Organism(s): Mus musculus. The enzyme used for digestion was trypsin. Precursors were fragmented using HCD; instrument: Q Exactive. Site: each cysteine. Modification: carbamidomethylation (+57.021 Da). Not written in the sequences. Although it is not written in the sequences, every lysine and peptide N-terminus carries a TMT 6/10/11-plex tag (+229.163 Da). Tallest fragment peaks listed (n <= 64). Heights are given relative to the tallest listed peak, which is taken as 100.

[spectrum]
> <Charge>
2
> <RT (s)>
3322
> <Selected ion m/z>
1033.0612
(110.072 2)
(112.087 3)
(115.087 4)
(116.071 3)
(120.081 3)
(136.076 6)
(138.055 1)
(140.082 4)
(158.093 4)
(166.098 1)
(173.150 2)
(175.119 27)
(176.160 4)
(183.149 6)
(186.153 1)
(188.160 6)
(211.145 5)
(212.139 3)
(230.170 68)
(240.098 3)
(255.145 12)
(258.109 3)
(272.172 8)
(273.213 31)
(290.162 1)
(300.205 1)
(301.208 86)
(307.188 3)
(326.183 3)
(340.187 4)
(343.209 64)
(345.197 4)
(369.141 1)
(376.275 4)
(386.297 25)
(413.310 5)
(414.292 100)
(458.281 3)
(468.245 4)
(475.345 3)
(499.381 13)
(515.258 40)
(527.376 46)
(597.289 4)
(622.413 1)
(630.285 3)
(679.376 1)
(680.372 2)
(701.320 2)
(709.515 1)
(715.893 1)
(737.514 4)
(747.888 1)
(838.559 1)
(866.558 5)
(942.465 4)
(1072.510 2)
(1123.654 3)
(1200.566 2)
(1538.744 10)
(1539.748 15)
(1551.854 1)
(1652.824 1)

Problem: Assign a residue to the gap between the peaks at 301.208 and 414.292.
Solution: The distance between the peaks is 113.084, which fits the residue mass of leucine or isoleucine (L/I), 113.084.

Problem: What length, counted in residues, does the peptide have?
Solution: The peptide has 17 residues.

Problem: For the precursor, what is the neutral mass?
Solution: First m/z − 1.00728, then × 2: 2064.108 Da.

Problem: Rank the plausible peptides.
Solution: ALLPLEQELQADGDAPR
Assignment confidence: confident, 99%
Alternatives: none in contention

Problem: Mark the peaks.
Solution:
* 112.087 = imm(R-NH3)
* 158.093 = y1-NH3+
* 175.119 = y1+
* 183.149 = int. LP-CO
* 211.145 = int. LP
* 230.170 = tag ion
* 240.098 = int. EQ-H2O
* 255.145 = y2-NH3+
* 258.109 = int. EQ
* 272.172 = y2+
* 273.213 = a1+
* 301.208 = b1+
* 326.183 = y3-NH3+
* 340.187 = int. PLE
* 343.209 = y3+
* 386.297 = a2+
* 414.292 = b2+
* 468.245 = int. PLEQ
* 499.381 = a3+
* 515.258 = y5+
* 527.376 = b3+
* 597.289 = int. PLEQE
* 630.285 = y6+
* 701.320 = y7+
* 709.515 = a5+
* 737.514 = b5+
* 838.559 = a6+
* 866.558 = b6+
* 942.465 = y9+
* 1123.654 = b8+
* 1538.744 = y14+
* 1539.748 = y14+ M+1

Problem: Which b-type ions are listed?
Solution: b1, b2, b3, b5, b6 and b8.

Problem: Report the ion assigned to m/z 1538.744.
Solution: The annotation at m/z 1538.744 is y14+, which stands for the last 14 residues (PLEQELQADGDAPR), charge 1+.

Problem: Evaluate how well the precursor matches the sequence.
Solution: Theoretical m/z = 1033.0600, thus error = +1.2 ppm.